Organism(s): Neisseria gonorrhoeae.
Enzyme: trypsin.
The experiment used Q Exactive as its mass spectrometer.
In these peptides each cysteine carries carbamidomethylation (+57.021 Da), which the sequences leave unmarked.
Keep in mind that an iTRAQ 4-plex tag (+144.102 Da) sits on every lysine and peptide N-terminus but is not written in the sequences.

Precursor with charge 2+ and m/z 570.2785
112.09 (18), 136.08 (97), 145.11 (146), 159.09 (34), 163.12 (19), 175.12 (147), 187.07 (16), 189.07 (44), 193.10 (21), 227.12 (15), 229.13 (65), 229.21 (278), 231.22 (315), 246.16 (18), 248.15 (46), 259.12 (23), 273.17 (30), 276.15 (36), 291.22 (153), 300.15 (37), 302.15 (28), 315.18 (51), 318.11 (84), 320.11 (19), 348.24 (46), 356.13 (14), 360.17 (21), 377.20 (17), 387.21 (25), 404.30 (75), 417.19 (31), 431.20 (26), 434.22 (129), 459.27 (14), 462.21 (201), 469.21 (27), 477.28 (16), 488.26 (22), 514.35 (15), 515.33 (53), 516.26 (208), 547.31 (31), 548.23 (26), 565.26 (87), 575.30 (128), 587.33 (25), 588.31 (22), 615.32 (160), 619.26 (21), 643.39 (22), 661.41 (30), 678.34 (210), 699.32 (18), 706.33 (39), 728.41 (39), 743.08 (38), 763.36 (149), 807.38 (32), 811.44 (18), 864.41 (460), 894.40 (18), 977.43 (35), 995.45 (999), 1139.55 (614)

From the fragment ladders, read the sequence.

Precursor neutral mass is 1138.542 Da (m/z 570.2785, charge state 2+).

y ladder from the C-terminus, baseline water + proton = 19.018:
y1 175.12: +156.10 = R
y2 246.16: +71.04 = A
y3 377.20: +131.04 = M
y4 434.22: +57.02 = G
y5 565.26: +131.04 = M
y6 678.34: +113.08 = L/I
y? 864.41: +186.07 = a gap, perhaps W, or A + D, or E + G
Last y -> MH+ (whole peptide): 275.14 = M with the terminal +144.10

b ladder, starting at 1.007 for a proton, read from the N-terminus:
b1 276.15: +275.14 = M with the terminal +144.10
b? 462.21: +186.06 = a gap, perhaps W, or A + D, or E + G
b? 575.30: +113.09 = L/I
b? 706.33: +131.03 = M
b? 763.36: +57.03 = G
b? 894.40: +131.04 = M
The whole peptide (MH+ - H2O) lies 227.14 above the last b ion, matching a gap, perhaps A + R, or L/I + N, or Q + V

So far the sequence reads M[186.06]LMGMAR, with masses in place of the unread parts. L = Leu or Ile.

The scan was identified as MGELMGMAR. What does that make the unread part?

The gap of 186.06 is GE, calculated 186.064.
Its calculated mass is 1138.542 Da, and the precursor gives 1138.542.

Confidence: 0.99
Assigned peaks:
ion	m/z
R-NH3 immonium	112.09
cleaved tag	145.11
y1	175.12
y2-NH3	229.13
y2	246.16
a1	248.15
b1	276.15
int GEL	300.15
int LMG	302.15
int MGM	320.11
y3-NH3	360.17
y3	377.20
y4-NH3	417.19
int GELM	431.20
y4	434.22
b3	462.21
a4	547.31
y5-NH3	548.23
y5	565.26
b4	575.30
y6	678.34
b5	706.33
b6	763.36
y8	864.41
b7	894.40
prec	1139.55